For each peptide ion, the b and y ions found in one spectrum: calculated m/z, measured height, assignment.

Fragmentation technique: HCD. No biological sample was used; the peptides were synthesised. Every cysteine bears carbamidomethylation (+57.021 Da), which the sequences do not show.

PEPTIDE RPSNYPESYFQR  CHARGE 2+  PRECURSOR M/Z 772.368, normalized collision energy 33
175.119 999 y1
254.161 82 b2
303.178 118 y2
422.701 100 b7++
450.246 78 y3
455.236 93 b4
618.299 326 b5
700.341 382 y5
844.395 358 b7
926.437 547 y7
931.427 299 b8
1089.500 130 y8
1094.490 462 b9
1203.543 119 y9
1241.559 325 b10
1290.575 171 y10
1369.617 408 b11
1387.628 806 y11

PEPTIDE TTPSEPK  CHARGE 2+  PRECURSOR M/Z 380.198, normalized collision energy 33
147.113 999 y1
244.166 192 y2
300.155 268 b3
387.187 562 b4
516.230 84 b5
557.293 21 y5

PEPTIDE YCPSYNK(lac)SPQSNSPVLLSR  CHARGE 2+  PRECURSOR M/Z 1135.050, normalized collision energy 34
175.119 145 y1
262.151 183 y2
375.235 120 y3
488.319 111 y4
684.440 190 y6
771.472 118 y7
885.515 123 y8
972.547 87 y9
973.503 56 y17++
1197.659 999 y11
1284.691 498 y12
1484.807 210 y13
1598.850 133 y14
1848.945 39 y16
1945.998 96 y17

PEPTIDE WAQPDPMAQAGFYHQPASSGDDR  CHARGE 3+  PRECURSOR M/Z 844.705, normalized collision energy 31
175.119 455 y1
258.124 518 b2
290.146 495 y2
386.182 376 b3
402.678 21 y8++
405.173 10 y3
483.235 11 b4
535.237 138 y10++
549.226 78 y5
598.262 29 b5
636.258 18 y6
695.315 20 b6
707.295 23 y7
718.813 51 y13++
754.332 70 y14++
804.348 999 y8
826.355 17 b7
853.880 118 y16++
897.392 49 b8
913.409 15 b16++
919.400 13 y17++
932.407 158 y9
967.926 797 y18++
1025.440 21 y19++
1025.451 21 b9
1035.960 18 b19++
1069.466 205 y10
1073.966 473 y20++
1153.510 9 b11
1232.529 85 y11
1379.597 93 y12
1436.619 70 y13
1507.656 31 y14
1635.715 24 y15
1837.792 8 y17

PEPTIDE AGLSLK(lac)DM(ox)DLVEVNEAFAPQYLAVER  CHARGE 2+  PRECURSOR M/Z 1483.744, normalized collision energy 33
175.119 190 y1
304.162 134 y2
329.182 85 b4
403.230 77 y3
442.266 74 b5
474.267 156 y4
587.351 110 y5
750.414 66 y6
757.409 62 b7
975.526 999 y8
1019.471 142 b9
1046.563 525 y9
1132.555 77 b10
1193.631 319 y10
1231.624 49 b11
1264.668 185 y11
1393.711 106 y12
1507.754 362 y13
1606.822 179 y14
1735.865 294 y15
1834.933 92 y16

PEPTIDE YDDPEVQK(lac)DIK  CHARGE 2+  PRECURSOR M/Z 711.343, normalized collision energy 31
147.113 386 y1
260.197 404 y2
279.098 598 b2
375.224 98 y3
394.124 527 b3
491.177 35 b4
514.785 912 y8++
572.298 96 y9++
575.340 313 y4
581.749 11 b9++
620.220 93 b5
703.398 712 y5
719.288 87 b6
802.467 521 y6
847.347 22 b7
931.509 316 y7
1028.562 999 y8
1047.463 15 b8
1143.589 305 y9
1258.616 212 y10

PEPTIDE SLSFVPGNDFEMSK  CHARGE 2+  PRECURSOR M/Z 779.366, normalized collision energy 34
147.113 51 y1
201.123 336 b2
234.145 45 y2
288.155 215 b3
365.185 55 y3
435.224 48 b4
494.228 82 y4
512.724 109 y9++
534.292 30 b5
641.296 109 y5
756.323 36 y6
870.366 32 y7
927.388 85 y8
1024.440 999 y9
1123.509 78 y10
1357.609 43 y12

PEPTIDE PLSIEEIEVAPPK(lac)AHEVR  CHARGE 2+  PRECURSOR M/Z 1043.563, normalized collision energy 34
175.119 160 y1
211.144 117 b2
274.187 40 y2
298.176 281 b3
403.230 42 y3
411.260 60 b4
540.289 140 y4
540.303 140 b5
611.326 48 y5
669.345 227 b6
782.429 88 b7
908.495 45 y7
911.472 121 b8
1005.548 999 y8
1010.540 47 b9
1076.585 463 y9
1175.653 260 y10
1304.696 320 y11
1417.780 142 y12
1546.822 124 y13
1546.836 124 b14
1675.865 74 y14

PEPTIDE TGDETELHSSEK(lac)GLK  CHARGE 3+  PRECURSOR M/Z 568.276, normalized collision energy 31
147.113 483 y1
159.076 999 b2
159.113 17 y3++
259.171 16 y4++
260.197 55 y2
274.103 446 b3
317.218 26 y3
410.724 9 y7++
479.254 211 y8++
485.709 45 b9++
517.334 43 y4
535.796 118 y9++
650.841 150 y11++
715.362 112 y12++
733.409 24 y6
772.876 243 y13++
801.386 292 y14++
820.441 227 y7
957.500 104 y8
1070.584 101 y9
1199.627 40 y10

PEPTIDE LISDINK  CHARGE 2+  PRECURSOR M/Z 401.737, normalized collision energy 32
147.113 280 y1
227.175 11 b2
261.156 218 y2
314.207 285 b3
345.195 48 y6++
374.240 166 y3
429.234 350 b4
489.267 643 y4
542.318 65 b5
656.361 18 b6
689.383 999 y6

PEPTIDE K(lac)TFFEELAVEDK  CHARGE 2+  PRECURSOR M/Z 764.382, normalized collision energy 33
147.113 999 y1
262.140 84 y2
302.171 135 b2
449.239 97 b3
490.251 219 y4
561.288 111 y5
674.372 50 y6
725.350 100 b5
803.415 71 y7
932.457 94 y8
1079.526 135 y9
1226.594 197 y10